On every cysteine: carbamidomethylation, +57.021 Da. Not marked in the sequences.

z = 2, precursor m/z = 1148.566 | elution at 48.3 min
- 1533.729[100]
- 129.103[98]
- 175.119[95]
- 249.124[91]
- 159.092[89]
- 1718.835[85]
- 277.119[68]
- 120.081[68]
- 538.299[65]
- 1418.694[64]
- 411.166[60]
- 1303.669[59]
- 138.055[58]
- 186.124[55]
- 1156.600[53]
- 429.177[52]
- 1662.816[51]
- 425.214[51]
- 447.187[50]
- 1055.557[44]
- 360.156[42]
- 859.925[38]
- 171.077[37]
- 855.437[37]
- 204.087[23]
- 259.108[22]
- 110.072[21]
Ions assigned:
175.119 → y1+
425.214 → y3+
538.299 → y4+
855.437 → y7+
1055.557 → y9+
1156.600 → y10+
1303.669 → y11+
1418.694 → y12+
1533.729 → y13+
1718.835 → y15+
859.925 → y15++
277.119 → b2+
259.108 → b2-H2O+
360.156 → b3-H2O+
447.187 → b4-H2O+
249.124 → a2+
186.124 → internal GK
120.081 → immonium F
Possible identities:
* EFTSLGKDDFTSLSMVLYSR | very strong
Modified residues: none | Formula: C102H158N24O34S | Intensity explained: 69% | Backbone bonds with an ion: 11 of 19 | Source protein: Vitamin D-binding protein (GC, F6T0P6) | Protein positions: 45-64 | Measured neutral mass: 2295.117 Da | Order taken from the database: E1-F2, T3-L5, G6-K7, S12-L13, S14-V16, Y18-S19

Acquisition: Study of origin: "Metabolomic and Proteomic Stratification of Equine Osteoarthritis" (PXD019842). The sample derives from Equus caballus. Synovial fluid from horses with varying osteoarthritis severity was analysed by label-free proteomics, both native and after ProteoMiner depletion. The study aims to find protein markers that stratify osteoarthritis severity. Experimental condition: material: synovial fluid; extract: native (no depletion). Proteolytic enzyme: trypsin. The spectra were recorded on Q Exactive.